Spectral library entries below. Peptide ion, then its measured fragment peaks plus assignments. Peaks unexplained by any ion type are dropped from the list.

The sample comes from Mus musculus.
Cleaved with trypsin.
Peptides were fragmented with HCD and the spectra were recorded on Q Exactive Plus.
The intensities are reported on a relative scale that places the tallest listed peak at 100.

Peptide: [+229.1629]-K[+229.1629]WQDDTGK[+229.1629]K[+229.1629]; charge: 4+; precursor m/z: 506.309
159.091,5 (imm(W)) | 230.169,100 (cleaved tag) | 294.217,15 (b1(2+)) | 376.275,15 (y1) | 446.304,21 (y4(2+)) | 451.286,7 (b3(2+))
502.052,9 (parent-NH3(4+)) | 502.302,5 (parent-NH3(4+) 13C) | 503.818,16 (y5(2+)) | 508.798,11 (b4(2+)) | 561.330,11 (y6(2+)) | 566.312,25 (b5(2+))
718.398,6 (y8(2+))
Chance of being right: 99%